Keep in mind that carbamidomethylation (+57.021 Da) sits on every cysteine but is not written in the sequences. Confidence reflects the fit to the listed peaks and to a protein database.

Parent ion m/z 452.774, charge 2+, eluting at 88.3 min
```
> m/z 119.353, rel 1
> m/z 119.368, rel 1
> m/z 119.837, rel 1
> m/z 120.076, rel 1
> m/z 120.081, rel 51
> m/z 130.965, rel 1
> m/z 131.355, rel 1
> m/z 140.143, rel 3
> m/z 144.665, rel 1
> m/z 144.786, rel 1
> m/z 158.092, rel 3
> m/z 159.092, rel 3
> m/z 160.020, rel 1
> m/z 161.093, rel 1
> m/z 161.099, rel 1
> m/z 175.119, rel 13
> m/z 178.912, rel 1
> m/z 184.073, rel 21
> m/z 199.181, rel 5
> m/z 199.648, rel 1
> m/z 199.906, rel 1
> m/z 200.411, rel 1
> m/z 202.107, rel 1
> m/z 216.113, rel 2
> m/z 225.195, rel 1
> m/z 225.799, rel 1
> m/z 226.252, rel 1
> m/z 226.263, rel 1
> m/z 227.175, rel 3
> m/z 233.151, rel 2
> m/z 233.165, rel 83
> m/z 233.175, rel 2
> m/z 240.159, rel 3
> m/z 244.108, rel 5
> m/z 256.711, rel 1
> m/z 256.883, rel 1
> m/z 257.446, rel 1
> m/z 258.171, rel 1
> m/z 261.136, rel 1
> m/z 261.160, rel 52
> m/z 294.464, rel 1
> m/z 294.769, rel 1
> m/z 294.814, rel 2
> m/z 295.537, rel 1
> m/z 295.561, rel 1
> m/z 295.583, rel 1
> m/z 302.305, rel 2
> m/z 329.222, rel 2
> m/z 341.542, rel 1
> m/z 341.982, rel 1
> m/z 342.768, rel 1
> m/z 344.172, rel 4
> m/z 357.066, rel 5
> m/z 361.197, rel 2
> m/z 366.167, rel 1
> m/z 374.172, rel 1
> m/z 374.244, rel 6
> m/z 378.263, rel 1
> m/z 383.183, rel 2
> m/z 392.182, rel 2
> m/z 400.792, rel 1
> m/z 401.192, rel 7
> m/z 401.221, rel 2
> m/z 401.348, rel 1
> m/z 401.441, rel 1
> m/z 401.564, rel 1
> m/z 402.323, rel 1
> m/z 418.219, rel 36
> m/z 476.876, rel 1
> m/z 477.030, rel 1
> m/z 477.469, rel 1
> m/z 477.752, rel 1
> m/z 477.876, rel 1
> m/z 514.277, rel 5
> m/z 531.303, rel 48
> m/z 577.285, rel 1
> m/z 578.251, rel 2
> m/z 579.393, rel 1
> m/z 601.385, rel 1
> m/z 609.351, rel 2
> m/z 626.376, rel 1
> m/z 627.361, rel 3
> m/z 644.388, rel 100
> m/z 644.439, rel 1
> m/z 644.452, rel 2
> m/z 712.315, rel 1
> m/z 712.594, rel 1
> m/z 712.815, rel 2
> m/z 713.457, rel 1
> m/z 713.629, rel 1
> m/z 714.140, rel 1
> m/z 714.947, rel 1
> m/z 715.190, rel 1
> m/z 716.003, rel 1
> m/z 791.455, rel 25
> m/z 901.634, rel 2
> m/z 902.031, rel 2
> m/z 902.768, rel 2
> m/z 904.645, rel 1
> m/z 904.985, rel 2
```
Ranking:
- LFLLGWR, probability 99%
Modifications: none | Calculated monoisotopic mass: 903.5331 Da | Bonds covered: 6 of 6 | Neutral mass: 903.533 Da
Fragment matches:
175.119  y_1 +R
361.197  y_2 +W
418.219  y_3 +G
531.303  y_4 +L
644.388  y_5 +L
791.455  y_6 +F
261.160  b_2 +LF
374.244  b_3 +L
158.092  y_1-NH3
344.172  y_2-NH3
401.192  y_3-NH3
514.277  y_4-NH3
627.361  y_5-NH3
233.165  a_2
199.181  int(LL-CO)
216.113  int(GW-CO)
227.175  int(LL)
244.108  int(GW)
120.081  imm(F)
159.092  imm(W)

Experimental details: organism=Phaffia rhodozyma. Sample conditions: strain: CBS 6938; genotype: wild type; material: cells; time: 12 h culture; extract: K-ε-GG ubiquitin remnant peptide enrichment. Digestion was done with trypsin. For these measurements the instrument was Q Exactive HF-X and fragmentation was done by HCD.